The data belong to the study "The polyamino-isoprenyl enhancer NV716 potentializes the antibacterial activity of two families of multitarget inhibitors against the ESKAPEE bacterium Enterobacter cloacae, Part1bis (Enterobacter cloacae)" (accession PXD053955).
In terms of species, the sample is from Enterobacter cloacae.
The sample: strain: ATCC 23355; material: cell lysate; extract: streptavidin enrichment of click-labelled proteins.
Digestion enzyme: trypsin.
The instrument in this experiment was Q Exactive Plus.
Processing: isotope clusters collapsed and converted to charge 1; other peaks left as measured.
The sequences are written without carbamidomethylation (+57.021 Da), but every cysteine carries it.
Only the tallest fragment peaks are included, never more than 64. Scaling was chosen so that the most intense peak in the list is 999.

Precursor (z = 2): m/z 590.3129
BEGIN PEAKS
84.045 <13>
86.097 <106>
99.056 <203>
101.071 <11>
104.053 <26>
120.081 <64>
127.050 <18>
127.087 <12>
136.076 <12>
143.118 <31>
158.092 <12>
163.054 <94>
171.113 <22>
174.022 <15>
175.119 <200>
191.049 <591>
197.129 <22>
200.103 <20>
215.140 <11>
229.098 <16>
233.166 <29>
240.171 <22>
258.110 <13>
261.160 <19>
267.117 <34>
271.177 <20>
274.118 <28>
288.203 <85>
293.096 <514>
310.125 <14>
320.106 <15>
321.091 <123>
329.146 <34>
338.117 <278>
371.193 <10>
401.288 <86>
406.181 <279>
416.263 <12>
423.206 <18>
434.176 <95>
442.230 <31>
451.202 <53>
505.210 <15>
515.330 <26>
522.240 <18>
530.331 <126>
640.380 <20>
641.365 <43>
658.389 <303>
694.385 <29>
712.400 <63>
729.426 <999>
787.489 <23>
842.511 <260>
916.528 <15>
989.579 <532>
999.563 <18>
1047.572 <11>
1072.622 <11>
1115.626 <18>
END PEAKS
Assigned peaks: y6 729.426 | b1 191.049 | y8 989.579 | y5 658.389 | b2 338.117 | y7 842.511 | y1 175.119 | y4 530.331 | imm L/I 86.097 | a1 163.054 | y3 401.288 | y2 288.203 | imm F 120.081 | y6-NH3 712.400 | b3 451.202 | y5-NH3 641.365 | AQE internal 329.146 | LAQE internal 442.230 | FL-CO internal 233.166 | b2-CH4SO 274.118 | imm M 104.053 | y2-NH3 271.177 | AQ internal 200.103 | y5-H2O 640.380 | FL internal 261.160 | a3 423.206 | b4 522.240 | b2-H2O 320.106 | a2 310.125 | QE internal 258.110 | imm E-H2O 84.045 | y1-NH3 158.092 | imm Q 101.071 | QEI internal 371.193
Possible sequences:
1) (carb)-M(ox)FLAQEIIR | 90%
Modified residues: carbamylation on the N-terminus and oxidation on M1
Molecular formula: C52H86N14O15S
Theoretical neutral mass: 1178.6118 Da
Precursor error: -0.5 ppm
Share of listed intensity explained: 73%
Bonds covered: 8 of 8
Protein match: Thymidine phosphorylase (deoA, A0A7H8UCJ4)
Residues: 1-9
Taxon: Enterobacter cloacae
Neutral mass: 1178.611 Da